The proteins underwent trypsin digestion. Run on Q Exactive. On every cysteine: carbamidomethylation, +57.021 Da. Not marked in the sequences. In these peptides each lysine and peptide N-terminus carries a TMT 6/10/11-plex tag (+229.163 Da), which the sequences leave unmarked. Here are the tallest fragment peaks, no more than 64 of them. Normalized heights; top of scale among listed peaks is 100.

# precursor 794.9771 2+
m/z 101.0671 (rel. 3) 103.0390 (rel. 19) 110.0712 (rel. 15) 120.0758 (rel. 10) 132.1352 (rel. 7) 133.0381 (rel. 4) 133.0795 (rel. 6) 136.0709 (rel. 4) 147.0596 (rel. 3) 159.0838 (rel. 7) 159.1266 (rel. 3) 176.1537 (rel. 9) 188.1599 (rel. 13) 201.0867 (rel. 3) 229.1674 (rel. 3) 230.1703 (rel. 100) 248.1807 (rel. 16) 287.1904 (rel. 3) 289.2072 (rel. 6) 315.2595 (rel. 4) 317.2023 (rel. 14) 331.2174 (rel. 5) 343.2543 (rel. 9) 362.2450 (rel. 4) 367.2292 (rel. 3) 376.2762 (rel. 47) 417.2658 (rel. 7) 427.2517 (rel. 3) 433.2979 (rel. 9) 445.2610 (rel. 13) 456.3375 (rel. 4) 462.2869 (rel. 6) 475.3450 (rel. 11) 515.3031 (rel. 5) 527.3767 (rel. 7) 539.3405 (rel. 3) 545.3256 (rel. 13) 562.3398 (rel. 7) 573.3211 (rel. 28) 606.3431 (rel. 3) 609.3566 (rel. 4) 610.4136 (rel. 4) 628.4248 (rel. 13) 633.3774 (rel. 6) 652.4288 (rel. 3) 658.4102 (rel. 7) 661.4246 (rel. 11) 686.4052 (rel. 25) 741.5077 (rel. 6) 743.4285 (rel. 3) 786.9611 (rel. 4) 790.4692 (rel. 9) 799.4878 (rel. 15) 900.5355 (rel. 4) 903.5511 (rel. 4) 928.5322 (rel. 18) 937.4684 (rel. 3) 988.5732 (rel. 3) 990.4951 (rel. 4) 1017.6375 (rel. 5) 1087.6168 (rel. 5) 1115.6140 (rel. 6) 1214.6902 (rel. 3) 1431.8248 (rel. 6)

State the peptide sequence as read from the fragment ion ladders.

Precursor m/z 794.9771 at 2+ works out to 1587.940 Da neutral mass.

y ions read from the C-terminal end; the starting point is water plus a proton (19.018):
y1 376.2762: +357.2584 = K(+229.16)
y2 475.3450: +99.0688 = V
y3 661.4246: +186.0796 = W
y4 790.4692: +129.0446 = E
y5 903.5511: +113.0819 = L/I
Intact peptide (MH+) less the final y ion: 685.40 = unidentified residues

In the b series, reading runs from the N-terminus and begins at a proton (1.007):
b1 317.2023: +316.1950 = S with the terminal +229.16
b2 445.2610: +128.0587 = Q
b3 573.3211: +128.0601 = Q
b4 686.4052: +113.0841 = L/I
b5 799.4878: +113.0826 = L/I
b6 928.5322: +129.0444 = E
(MH+ - H2O) less the final b ion: 642.40 = unidentified residues

For the matched peptide, SQQLIEWVK, the calculated mass is 1587.939 Da. The masses do not tell L from I, so that choice is not read from the ladders.

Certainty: 99%
Ion assignments: tag ion = 230.1703; y1 = 376.2762; b3 = 573.3211; b4 = 686.4052; b6 = 928.5322; b5 = 799.4878; b1 = 317.2023; b2 = 445.2610; a3 = 545.3256; y2 = 475.3450; y3 = 661.4246; y4 = 790.4692; a4 = 658.4102; a2 = 417.2658; a1 = 289.2072; y5 = 903.5511; a6 = 900.5355; b2-18 = 427.2517